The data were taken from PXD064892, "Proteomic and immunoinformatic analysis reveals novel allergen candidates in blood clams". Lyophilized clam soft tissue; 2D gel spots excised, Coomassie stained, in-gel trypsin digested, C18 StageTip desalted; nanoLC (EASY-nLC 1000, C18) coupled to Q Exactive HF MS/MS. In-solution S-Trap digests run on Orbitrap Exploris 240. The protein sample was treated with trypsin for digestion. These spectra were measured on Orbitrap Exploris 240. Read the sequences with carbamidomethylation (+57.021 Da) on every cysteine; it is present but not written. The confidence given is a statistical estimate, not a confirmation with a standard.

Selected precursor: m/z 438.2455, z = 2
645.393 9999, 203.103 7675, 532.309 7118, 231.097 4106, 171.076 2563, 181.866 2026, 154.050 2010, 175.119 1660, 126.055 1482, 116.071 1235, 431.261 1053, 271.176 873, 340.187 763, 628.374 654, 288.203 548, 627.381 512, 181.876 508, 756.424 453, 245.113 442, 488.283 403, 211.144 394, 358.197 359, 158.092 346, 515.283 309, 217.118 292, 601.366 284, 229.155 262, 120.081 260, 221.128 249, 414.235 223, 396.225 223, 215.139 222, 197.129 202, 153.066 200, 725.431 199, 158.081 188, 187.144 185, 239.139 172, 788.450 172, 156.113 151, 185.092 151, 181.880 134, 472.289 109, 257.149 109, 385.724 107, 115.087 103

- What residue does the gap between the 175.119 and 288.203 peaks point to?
  The residue mass of leucine or isoleucine (L/I) is 113.084, which matches the gap of 113.084.

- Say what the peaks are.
  y5 = 645.393 | a2 = 203.103 | y4 = 532.309 | b2 = 231.097 | y1 = 175.119 | y3 = 431.261 | y2-NH3 = 271.176 | internal-ITE(me)-H2O = 340.187 | y2 = 288.203 | y5-H2O = 627.381 | y6-H2O = 756.424 | internal-TE(me) = 245.113 | internal-ITE(me) = 358.197 | y1-NH3 = 158.092 | y4-NH3 = 515.283 | internal-TE(me)-CO = 217.118 | internal-E(me)L-CO = 229.155 | y3-NH3 = 414.235 | internal-IT = 215.139 | internal-IT-H2O = 197.129 | internal-IT-CO = 187.144 | internal-E(me)L-H2O = 239.139 | internal-E(me)L = 257.149

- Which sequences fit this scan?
    TEITE(me)LR | 90%

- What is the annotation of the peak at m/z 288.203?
  Peak m/z 288.203 -> y2: the last 2 residues (LR), charge 1+.

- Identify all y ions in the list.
  y1, y2, y3, y4 and y5.